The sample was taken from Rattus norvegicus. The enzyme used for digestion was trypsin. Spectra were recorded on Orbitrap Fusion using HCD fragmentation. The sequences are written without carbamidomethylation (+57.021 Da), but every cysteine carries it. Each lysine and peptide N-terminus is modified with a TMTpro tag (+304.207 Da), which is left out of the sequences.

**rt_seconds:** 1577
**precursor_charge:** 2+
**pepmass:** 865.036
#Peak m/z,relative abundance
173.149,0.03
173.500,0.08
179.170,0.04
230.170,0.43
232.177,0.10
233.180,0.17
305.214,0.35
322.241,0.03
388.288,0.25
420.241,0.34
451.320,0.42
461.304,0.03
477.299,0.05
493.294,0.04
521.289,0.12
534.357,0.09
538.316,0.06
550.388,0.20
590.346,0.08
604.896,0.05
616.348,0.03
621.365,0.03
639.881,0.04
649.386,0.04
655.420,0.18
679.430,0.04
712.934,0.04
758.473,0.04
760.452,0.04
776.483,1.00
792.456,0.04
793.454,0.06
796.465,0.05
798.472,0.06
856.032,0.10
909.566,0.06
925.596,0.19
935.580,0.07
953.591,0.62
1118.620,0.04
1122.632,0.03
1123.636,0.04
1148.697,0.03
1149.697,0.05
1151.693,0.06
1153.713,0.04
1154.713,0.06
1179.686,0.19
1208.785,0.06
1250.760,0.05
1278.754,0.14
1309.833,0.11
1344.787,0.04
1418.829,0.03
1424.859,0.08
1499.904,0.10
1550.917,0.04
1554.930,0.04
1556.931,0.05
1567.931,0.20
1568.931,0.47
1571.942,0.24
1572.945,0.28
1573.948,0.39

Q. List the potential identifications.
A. DTKPEVK
Chance of being right: 99%

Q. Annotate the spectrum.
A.
* 305.214 = whole tag
* 420.241 = b1
* 451.320 = y1
* 493.294 = a2
* 521.289 = b2
* 534.357 = internal TK
* 550.388 = y2
* 590.346 = b5(2+)
* 604.896 = y5(2+)
* 639.881 = b6(2+)
* 655.420 = y6(2+)
* 679.430 = y3
* 758.473 = y4-18
* 760.452 = internal TKPE
* 776.483 = y4
* 856.032 = precursor-18(2+)
* 925.596 = a3
* 935.580 = b3-18
* 953.591 = b3
* 1151.693 = a5
* 1179.686 = b5
* 1208.785 = y5
* 1250.760 = a6
* 1278.754 = b6
* 1309.833 = y6